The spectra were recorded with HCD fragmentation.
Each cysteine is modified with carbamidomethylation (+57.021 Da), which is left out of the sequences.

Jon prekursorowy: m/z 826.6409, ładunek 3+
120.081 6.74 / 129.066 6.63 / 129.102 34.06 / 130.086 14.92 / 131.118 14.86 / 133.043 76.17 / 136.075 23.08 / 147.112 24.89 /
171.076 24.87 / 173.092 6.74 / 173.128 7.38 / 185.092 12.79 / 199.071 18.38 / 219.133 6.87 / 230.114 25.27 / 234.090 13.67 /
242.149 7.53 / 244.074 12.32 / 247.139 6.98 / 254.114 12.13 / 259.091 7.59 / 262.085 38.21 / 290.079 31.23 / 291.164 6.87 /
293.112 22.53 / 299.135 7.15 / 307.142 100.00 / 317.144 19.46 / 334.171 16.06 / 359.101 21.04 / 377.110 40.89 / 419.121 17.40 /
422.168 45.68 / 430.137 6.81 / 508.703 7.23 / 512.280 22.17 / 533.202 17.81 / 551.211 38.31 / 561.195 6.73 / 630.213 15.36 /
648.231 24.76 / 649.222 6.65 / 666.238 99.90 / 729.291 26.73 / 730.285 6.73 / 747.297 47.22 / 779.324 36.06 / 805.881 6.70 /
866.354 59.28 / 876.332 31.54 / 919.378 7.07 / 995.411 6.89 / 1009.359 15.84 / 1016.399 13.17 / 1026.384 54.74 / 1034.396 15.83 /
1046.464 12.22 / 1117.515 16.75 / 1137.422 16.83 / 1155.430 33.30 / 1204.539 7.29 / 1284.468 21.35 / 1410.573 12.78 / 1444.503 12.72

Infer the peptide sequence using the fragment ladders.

The 3+ precursor at m/z 826.6409 corresponds to a neutral mass of 2476.901 Da.

Beginning at water plus a proton (19.018), read the y ions from the C-terminus:
y1 147.112: +128.094 = K
y2 307.142: +160.030 = C(+57.02)
y3 422.168: +115.026 = D
y4 551.211: +129.043 = E
y5 666.238: +115.027 = D
y6 779.324: +113.086 = L/I
y7 866.354: +87.030 = S
y8 1026.384: +160.030 = C(+57.02)
y9 1155.430: +129.046 = E
y10 1284.468: +129.038 = E
y11 1444.503: +160.035 = C(+57.02)
Subtracting the last y ion from MH+: 1033.41 = an unassigned stretch

b ions, from the N-terminus, starting at a proton (1.007):
b2 262.085: +261.078 = a gap that may be C(+57.02) + T, or M(+15.99) + N (this step gives no order)
b3 377.110: +115.025 = D
b5 561.195: +184.085 = a gap that may be P + S (this step gives no order)
b6 648.231: +87.036 = S
b7 747.297: +99.066 = V
b8 876.332: +129.035 = E
b10 1034.396: +158.064 = a gap that may be A + S, or G + T (this step gives no order)

Partial sequence: [261.078 Da]D[184.085 Da]SVE[158.064 Da]CEECSLDEDCK. Mass does not tell L from I, so L stands for either.

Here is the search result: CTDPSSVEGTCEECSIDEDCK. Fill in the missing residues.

C(cam)T accounts for the 261.078 gap (calc. 261.078).
PS accounts for the 184.085 gap (calc. 184.085).
GT accounts for the 158.064 gap (calc. 158.069).
The whole peptide comes to 2476.897 Da, against 2476.901 measured.

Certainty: confident
Peak labels: 147.112 (y1 +K) | 307.142 (y2 +C) | 422.168 (y3 +D) | 551.211 (y4 +E) | 666.238 (y5 +D) | 779.324 (y6 +I) | 866.354 (y7 +S) | 1026.384 (y8 +C) | 1155.430 (y9 +E) | 1284.468 (y10 +E) | 1444.503 (y11 +C) | 262.085 (b2 +CT) | 377.110 (b3 +D) | 561.195 (b5 +PS) | 648.231 (b6 +S) | 747.297 (b7 +V) | 876.332 (b8 +E) | 1034.396 (b10 +GT) | 129.102 (y1-H2O) | 130.086 (y1-NH3) | 533.202 (y4-H2O) | 1009.359 (y8-NH3) | 1137.422 (y9-H2O) | 244.074 (b2-H2O) | 359.101 (b3-H2O) | 630.213 (b6-H2O) | 729.291 (b7-H2O) | 1016.399 (b10-H2O) | 133.043 (a1) | 234.090 (a2) | 185.092 (internal PS) | 259.091 (internal EE) | 290.079 (internal CE) | 419.121 (internal CEE)